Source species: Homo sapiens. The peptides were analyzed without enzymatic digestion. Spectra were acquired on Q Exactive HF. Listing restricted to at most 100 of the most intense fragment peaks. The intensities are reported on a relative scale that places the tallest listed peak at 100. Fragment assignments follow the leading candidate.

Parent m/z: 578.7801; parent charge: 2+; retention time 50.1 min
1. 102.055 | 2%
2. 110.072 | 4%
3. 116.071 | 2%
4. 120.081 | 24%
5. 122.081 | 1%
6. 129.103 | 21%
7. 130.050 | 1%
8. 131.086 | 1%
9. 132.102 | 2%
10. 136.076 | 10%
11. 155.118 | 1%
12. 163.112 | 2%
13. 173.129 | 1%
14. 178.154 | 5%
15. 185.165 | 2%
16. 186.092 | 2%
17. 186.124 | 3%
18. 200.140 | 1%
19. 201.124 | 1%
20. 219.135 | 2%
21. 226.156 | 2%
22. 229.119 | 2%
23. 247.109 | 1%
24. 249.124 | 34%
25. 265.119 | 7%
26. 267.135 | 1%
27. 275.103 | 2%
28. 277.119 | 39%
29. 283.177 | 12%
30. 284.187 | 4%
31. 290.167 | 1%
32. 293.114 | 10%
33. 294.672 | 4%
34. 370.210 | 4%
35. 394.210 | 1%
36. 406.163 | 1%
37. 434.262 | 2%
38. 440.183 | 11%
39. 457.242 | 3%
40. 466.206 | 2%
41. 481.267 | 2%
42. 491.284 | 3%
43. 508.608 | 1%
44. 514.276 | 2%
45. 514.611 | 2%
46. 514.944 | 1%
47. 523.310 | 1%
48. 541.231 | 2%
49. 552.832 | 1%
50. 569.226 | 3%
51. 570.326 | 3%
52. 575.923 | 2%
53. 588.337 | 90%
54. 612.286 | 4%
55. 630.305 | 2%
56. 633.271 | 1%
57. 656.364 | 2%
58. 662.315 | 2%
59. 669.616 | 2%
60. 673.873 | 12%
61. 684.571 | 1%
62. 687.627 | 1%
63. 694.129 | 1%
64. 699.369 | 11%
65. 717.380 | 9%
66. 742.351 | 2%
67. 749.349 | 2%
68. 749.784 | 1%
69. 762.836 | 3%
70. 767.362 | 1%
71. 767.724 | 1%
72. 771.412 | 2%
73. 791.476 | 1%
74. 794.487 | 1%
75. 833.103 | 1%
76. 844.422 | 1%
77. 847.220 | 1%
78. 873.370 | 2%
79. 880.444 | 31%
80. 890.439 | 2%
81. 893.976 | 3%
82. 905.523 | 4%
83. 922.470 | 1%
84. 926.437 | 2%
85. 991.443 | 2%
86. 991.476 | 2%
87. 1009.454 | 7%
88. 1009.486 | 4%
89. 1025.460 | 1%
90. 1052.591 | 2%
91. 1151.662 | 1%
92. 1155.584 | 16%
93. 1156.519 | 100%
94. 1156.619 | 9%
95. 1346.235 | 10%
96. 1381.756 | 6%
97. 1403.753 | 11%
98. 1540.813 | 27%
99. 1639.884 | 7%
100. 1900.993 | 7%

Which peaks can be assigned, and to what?
- 102.06: imm E
- 120.08: imm F
- 132.10: y1
- 136.08: imm Y
- 186.12: int. GK
- 201.12: y2-18
- 219.14: y2
- 249.12: a2
- 265.12: int. EY-28
- 275.10: int. EY-18
- 277.12: b2
- 283.18: int. PGK
- 293.11: int. EY
- 294.67: y6^2
- 370.21: int. PGKS
- 434.26: y4
- 440.18: b3
- 457.24: int. PGKSS
- 491.28: y5
- 541.23: a4
- 569.23: b4
- 570.33: y6-18
- 588.34: y6
- 699.37: y7-18
- 717.38: y7
- 880.44: y8
- 991.48: y9-18
- 1009.49: y9
- 1025.46: b9

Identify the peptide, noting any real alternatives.
FEYEPGKSSI
Confidence: 99%
Close rivals: n/a

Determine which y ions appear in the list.
y1, y2, y4, y5, y6, y7, y8 and y9.